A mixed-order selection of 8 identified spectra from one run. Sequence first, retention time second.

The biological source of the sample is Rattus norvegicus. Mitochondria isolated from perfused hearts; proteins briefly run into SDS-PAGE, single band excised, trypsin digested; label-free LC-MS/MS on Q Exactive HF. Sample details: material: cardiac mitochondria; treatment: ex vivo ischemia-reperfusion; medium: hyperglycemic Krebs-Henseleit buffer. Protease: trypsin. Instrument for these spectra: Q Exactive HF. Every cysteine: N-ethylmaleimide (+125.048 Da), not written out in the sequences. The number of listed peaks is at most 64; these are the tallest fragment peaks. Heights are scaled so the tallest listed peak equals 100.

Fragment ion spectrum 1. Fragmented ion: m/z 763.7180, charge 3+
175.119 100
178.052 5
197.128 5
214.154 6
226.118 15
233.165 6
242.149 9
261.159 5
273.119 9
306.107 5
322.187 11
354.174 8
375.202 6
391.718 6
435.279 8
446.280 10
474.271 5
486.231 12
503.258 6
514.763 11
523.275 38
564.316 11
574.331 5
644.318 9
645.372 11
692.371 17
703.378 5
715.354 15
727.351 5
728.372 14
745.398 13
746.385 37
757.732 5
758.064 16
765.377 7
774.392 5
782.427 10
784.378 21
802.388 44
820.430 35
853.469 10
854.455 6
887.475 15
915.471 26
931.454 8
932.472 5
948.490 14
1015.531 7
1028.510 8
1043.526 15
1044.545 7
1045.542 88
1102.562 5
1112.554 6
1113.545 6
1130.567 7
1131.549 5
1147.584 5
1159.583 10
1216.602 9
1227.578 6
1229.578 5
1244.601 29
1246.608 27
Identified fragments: y1 (175.119), y8 (1045.542), b7 (802.388), y8^2 (523.275), y6 (820.430), b11 (1244.601), y10 (1246.608), b8 (915.471), b7-18 (784.378), y5 (692.371), b6 (715.354), internal PQ (226.118), a8 (887.475), b9 (1043.526), y7 (948.490), y2 (322.187), y8-17^2 (514.763), y4 (564.316), y9 (1159.583), a11 (1216.602), b5 (644.318), internal LQ (242.149), internal PQQ (354.174), y7-17 (931.454), y8-17 (1028.510), a9 (1015.531), b10 (1130.567), internal LQ-28 (214.154), b11-17 (1227.578), internal LF-28 (233.165), b10-18 (1112.554), a7 (774.392), a10 (1102.562), internal LF (261.159)
Leading candidate: IRENMASLQSNPQQQELFR
P(correct): 99%
RT: 47.1 min

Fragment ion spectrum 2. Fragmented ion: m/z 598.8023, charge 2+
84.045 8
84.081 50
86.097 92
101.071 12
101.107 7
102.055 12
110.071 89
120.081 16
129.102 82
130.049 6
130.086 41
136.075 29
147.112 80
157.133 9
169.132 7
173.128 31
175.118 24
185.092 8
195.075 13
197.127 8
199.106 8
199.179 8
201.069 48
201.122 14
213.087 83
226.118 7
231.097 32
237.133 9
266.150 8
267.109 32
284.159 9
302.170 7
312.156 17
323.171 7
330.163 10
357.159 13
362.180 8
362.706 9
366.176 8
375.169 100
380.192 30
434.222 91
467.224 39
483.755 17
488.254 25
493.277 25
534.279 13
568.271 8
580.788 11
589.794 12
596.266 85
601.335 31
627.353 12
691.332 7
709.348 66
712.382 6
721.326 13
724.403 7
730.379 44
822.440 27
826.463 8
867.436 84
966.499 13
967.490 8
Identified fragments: y2 (375.169), Imm-L/I (86.097), y6^2 (434.222), Imm-H (110.071), b5 (596.266), y6 (867.436), b2-18 (213.087), y1-18 (129.102), y1 (147.112), b6 (709.348), Imm-K-17 (84.081), y5 (730.379), y1-17 (130.086), b4 (467.224), internal HE (267.109), b2 (231.097), internal TV-28 (173.128), y4 (601.335), internal HEI (380.192), b7 (822.440), y3 (488.254), internal HEIL (493.277), y7^2 (483.755), b3-18 (312.156), internal TV (201.122), y8^2 (534.279), y7 (966.499), y2-18 (357.159), a1 (102.055), prec-18^2 (589.794), b3 (330.163), internal VH (237.133), internal HEI-18 (362.180), a5 (568.271), Imm-E-18 (84.045), internal VHE (366.176), a3 (302.170), Imm-K (101.107), b1 (130.049)
Leading candidate: [Acetyl]-STVHEILCK
P(correct): 99%
RT: 53.9 min

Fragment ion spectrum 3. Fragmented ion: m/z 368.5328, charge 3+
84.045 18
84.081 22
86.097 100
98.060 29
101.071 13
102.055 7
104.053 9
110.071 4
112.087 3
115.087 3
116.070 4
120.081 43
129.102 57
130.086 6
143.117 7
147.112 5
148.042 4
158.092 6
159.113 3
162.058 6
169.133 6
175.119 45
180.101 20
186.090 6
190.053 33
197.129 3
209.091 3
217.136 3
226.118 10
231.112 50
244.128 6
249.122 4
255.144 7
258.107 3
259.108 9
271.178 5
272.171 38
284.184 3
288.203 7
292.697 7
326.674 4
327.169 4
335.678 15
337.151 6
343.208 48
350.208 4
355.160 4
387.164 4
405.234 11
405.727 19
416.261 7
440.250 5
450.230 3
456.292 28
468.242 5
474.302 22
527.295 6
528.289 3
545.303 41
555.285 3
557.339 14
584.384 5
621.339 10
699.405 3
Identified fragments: Imm-L/I (86.097), y3 (343.208), y1 (175.119), Imm-F (120.081), y2 (272.171), y4 (456.292), Imm-K-17 (84.081), y7-17^2 (405.727), Imm-E-18 (84.045), Imm-Q (101.071), y7-18^2 (405.234), b2-18 (259.108), y2-17 (255.144), a1 (102.055), y5^2 (292.697), y1-17 (158.092), internal DK (244.128), y5 (584.384), y6^2 (350.208), b3-18 (387.164), a2 (249.122), Imm-R-17 (112.087), y6 (699.405), y5-17^2 (284.184)
Leading candidate: EFQDKIAPR
P(correct): 99%
RT: 20.9 min

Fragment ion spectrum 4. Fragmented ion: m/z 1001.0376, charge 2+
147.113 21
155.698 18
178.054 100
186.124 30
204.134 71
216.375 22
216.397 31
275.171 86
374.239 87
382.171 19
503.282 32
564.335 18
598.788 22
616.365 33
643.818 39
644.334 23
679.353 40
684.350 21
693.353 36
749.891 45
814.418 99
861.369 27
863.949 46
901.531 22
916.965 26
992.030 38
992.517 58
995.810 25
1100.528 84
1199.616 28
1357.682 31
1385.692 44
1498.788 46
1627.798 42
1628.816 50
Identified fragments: b15^2 (814.418), y4 (374.239), y3 (275.171), b10 (1100.528), y2 (204.134), prec-17^2 (992.517), b14 (1498.788), b16^2 (863.949), b14^2 (749.891), b13 (1385.692), b12^2 (643.818), prec-18^2 (992.030), b13^2 (693.353), y6 (616.365), y5 (503.282), y2-18 (186.124), y9 (901.531), y1 (147.113), b13-18^2 (684.350)
Leading candidate: ATLKDDRGQDVSVLEVAGK
P(correct): 99%
RT: 37.8 min

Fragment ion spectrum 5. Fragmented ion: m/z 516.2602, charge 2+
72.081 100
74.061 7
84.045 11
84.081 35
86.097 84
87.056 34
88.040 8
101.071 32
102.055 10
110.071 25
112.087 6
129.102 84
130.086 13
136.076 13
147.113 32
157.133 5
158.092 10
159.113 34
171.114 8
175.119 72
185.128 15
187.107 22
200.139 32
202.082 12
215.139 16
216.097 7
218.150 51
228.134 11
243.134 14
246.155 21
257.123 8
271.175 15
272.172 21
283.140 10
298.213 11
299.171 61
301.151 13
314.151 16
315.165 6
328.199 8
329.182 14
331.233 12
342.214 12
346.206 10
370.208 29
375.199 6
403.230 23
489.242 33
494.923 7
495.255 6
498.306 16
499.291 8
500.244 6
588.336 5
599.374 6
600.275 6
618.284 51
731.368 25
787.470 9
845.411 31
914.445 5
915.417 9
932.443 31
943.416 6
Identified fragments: Imm-V (72.081), Imm-L/I (86.097), y1 (175.119), y5 (618.284), a2 (159.113), Imm-N (87.056), y4 (489.242), internal NL-28 (200.139), y8 (932.443), y7 (845.411), y6 (731.368), b2 (187.107), y2 (246.155), internal LE-28 (215.139), internal LE (243.134), b3 (301.151), internal SN (202.082), Imm-E-18 (84.045), internal NL (228.134), y1-17 (158.092), b3-18 (283.140), Imm-E (102.055), y8-17 (915.417), internal SNL (315.165), y5-18 (600.275), Imm-R-17 (112.087), y3 (375.199)
Leading candidate: VSNLENEAR
P(correct): 99%
RT: 14.2 min

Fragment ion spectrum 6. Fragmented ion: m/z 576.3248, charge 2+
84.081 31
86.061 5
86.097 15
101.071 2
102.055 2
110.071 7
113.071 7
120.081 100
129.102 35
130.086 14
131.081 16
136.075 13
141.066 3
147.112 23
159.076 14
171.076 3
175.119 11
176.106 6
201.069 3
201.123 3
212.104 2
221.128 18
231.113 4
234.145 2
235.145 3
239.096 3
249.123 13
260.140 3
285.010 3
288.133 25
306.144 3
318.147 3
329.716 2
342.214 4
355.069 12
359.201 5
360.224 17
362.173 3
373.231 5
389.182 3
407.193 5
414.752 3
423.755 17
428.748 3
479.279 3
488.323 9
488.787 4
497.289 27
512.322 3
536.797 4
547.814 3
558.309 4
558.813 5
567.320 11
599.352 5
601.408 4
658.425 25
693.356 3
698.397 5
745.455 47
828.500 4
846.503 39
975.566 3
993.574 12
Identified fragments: Imm-F (120.081), y8 (745.455), y9 (846.503), y1-18 (129.102), Imm-K-17 (84.081), y10^2 (497.289), y7 (658.425), b3-18 (288.133), y1 (147.112), internal TF-28 (221.128), y9^2 (423.755), y4 (360.224), a2 (131.081), Imm-L/I (86.097), b2 (159.076), y1-17 (130.086), internal TF (249.123), y10 (993.574), prec-18^2 (567.320), y5 (488.323), y8^2 (373.231), b4 (407.193), internal TF-18 (231.113), y9-18 (828.500), y4-18 (342.214), y6 (601.408), y9-18^2 (414.752), b4-18 (389.182), y10-18 (975.566), b2-18 (141.066), y11^2 (547.814), b3 (306.144), y7^2 (329.716)
Leading candidate: GTFTSGLKGGVK
P(correct): 99%
RT: 21.1 min

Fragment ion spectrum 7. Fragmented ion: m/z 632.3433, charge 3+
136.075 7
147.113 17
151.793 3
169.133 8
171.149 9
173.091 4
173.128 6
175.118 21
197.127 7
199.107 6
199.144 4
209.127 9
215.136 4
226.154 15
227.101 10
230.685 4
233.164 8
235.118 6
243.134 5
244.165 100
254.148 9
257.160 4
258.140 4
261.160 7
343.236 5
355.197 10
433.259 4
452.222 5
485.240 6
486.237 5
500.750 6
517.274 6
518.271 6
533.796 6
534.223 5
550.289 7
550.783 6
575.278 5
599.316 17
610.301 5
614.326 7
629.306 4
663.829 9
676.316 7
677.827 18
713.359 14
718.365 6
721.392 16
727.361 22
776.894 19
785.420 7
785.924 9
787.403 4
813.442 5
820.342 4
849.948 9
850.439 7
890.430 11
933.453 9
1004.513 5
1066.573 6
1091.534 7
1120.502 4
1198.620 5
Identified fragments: y2 (244.165), b13^2 (727.361), b14^2 (776.894), y1 (147.113), y16^3 (599.316), y13^2 (721.392), y2-18 (226.154), y15^2 (849.948), y14^2 M+1 (785.924), a2 (169.133), b2 (197.127), y14^2 (785.420), b13-18^2 (718.365), y3 (343.236), b11^2 (610.301)
Leading candidate: VPEQPQRPASEPHVVPK
P(correct): 99%
RT: 18.3 min

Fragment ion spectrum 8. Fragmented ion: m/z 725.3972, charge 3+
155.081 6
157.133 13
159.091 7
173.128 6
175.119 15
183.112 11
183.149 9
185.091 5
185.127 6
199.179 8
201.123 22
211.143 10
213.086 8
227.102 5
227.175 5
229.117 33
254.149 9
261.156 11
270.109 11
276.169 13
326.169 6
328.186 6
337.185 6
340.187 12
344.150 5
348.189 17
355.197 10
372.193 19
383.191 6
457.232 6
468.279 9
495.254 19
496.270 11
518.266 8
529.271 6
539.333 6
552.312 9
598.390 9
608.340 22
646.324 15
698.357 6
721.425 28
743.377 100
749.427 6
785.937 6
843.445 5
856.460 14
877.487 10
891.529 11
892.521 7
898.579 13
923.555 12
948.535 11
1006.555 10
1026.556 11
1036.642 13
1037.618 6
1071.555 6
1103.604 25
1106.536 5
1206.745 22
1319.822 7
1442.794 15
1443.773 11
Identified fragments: b2 (229.117), y7 (721.425), y11 (1103.604), a2 (201.123), y6 (608.340), y5 (495.254), y4 (348.189), y14 (1442.794), internal PLE (340.187), internal PDG (270.109), y3 (261.156), y9 (891.529), y10 (1006.555), y11^2 (552.312), internal KPLE (468.279), y15^2 (785.937), b9 (1071.555), internal PDGI (383.191), b3 (328.186), b4 (457.232)
Leading candidate: LDVEFKPLEPDGILLFSGGK
P(correct): 99%
RT: 82.9 min